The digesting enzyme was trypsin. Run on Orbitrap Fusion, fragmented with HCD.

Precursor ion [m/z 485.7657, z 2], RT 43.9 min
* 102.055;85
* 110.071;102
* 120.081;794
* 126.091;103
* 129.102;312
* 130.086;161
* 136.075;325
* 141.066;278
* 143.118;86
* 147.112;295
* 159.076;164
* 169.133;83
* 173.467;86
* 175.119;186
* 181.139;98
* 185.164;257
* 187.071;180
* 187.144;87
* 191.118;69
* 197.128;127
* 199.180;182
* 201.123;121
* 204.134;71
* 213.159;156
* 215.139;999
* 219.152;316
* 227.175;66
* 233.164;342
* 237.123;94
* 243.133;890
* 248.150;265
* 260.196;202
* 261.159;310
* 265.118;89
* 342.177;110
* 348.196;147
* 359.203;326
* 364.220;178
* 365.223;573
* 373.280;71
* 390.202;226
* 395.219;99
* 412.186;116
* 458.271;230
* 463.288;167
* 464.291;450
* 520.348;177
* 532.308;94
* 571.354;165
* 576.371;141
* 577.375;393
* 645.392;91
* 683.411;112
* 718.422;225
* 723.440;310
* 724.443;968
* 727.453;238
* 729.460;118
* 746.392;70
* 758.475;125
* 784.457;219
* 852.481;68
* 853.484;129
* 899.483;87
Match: ADTYFILK
Probability: 0.99
Modifications: none
Calculated mass: 969.5171 Da
Error: -0.3 ppm
Backbone bonds with an ion: 7 of 7
Peak assignments:
ion	m/z
Imm-F	120.081
y1-18	129.102
y1-17	130.086
Imm-Y	136.075
y1	147.112
a2	159.076
b2	187.071
y2	260.196
y3	373.280
y4	520.348
y5	683.411
y6	784.457
y7	899.483